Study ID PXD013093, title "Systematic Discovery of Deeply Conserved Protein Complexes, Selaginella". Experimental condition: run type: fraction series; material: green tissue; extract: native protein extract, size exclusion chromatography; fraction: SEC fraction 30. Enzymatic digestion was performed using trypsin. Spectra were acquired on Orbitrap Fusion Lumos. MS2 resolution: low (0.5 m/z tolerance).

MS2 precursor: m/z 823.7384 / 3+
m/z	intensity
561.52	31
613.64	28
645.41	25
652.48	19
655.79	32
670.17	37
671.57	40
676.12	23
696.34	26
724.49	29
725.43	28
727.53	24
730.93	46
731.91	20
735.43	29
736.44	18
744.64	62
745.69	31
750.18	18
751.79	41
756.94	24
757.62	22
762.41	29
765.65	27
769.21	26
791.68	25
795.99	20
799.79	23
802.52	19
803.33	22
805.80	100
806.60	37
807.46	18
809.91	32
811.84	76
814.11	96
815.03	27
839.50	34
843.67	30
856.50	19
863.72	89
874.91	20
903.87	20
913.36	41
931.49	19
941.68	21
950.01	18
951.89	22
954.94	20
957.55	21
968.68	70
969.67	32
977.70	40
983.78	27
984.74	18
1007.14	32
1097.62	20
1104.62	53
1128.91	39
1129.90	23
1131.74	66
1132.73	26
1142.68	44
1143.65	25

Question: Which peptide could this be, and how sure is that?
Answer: YVPWVVVNGNPLYEDYGDIEK
Estimated probability: 99%

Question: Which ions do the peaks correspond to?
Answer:
| m/z | ion |
|---|---|
| 561.52 | y5 |
| 613.64 | b11²⁺ |
| 645.41 | b5 |
| 670.17 | b12²⁺ |
| 671.57 | y11²⁺ |
| 724.49 | y6 |
| 744.64 | b6 |
| 745.69 | b6 M+1 |
| 751.79 | b13²⁺ |
| 814.11 | y14²⁺ |
| 839.50 | y7 |
| 843.67 | b7 |
| 863.72 | y15²⁺ |
| 913.36 | y16²⁺ |
| 968.68 | y8 |
| 969.67 | y8 M+1 |
| 983.78 | b17²⁺ |
| 1128.91 | b10 |
| 1129.90 | b10 M+1 |
| 1131.74 | y9 |
| 1132.73 | y9 M+1 |